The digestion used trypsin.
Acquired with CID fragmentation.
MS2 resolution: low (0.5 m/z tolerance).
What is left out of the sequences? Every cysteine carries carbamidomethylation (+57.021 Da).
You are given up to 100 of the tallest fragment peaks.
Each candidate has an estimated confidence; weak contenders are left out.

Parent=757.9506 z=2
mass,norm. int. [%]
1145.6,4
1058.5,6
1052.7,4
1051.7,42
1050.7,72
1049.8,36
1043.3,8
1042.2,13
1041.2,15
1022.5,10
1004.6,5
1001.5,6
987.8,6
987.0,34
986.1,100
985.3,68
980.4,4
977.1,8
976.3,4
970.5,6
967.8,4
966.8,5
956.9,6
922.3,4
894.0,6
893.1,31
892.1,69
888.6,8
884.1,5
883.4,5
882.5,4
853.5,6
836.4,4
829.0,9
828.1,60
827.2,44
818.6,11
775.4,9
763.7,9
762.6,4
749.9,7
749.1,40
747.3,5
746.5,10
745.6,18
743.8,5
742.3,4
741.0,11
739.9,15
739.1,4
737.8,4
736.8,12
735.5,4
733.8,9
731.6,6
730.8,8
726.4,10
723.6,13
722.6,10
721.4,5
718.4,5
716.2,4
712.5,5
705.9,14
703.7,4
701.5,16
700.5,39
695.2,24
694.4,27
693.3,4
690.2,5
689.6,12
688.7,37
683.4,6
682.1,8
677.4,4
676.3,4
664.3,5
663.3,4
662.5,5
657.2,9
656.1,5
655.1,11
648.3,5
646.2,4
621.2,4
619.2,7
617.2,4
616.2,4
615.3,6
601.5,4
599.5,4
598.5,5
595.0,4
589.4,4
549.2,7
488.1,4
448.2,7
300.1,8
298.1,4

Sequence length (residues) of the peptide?
14 amino acid residues.

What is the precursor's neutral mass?
Neutral mass: 1513.887 Da; formula: (m/z − 1.00728) × 2.

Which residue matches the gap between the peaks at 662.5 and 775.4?
It works out to 112.9, which fits leucine or isoleucine (L/I) (residue mass 113.1).

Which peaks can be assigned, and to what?
448.2,y4
549.2,y5 +T
662.5,y6 +I
775.4,y7 +L
888.6,y8 +L
694.4,y13²⁺
853.5,b8
836.4,b8-NH3
1050.7,b10-NH3
749.1,precursor-H2O²⁺
1051.7,b10-NH3 iso1

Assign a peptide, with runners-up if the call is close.
QLQSGLLLITGPFK
Probability: 98%